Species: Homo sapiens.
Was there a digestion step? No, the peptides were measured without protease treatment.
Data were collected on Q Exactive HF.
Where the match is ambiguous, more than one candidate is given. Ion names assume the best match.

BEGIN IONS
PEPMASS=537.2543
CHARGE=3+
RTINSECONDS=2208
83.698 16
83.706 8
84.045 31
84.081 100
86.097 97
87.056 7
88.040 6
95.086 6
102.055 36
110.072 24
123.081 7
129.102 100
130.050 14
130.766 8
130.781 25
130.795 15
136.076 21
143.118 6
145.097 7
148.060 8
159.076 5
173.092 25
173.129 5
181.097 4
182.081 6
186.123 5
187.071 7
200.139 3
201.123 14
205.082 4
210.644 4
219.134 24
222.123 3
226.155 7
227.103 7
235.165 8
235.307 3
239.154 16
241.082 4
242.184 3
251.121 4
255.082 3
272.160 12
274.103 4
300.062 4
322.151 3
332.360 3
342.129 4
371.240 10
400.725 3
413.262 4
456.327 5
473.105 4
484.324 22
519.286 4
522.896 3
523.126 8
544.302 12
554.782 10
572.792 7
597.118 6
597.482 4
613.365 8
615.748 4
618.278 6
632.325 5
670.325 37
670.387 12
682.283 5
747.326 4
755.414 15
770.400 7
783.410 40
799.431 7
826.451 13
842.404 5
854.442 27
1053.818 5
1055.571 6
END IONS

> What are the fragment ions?
mz,ion
148.060,y1
205.082,y2
682.283,y6
371.240,b3
186.123,b3²⁺
484.324,b4
613.365,b5
670.387,b6
799.431,b7
130.050,y1-H2O
187.071,y2-H2O
274.103,y3-H2O
747.326,y7-CH4SO
456.327,a4
84.045,imm. E-H2O
86.097,imm. L/I
102.055,imm. E

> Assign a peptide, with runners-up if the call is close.
RTLLEGEESRM(+15.99)SGE
Assignment confidence: 99%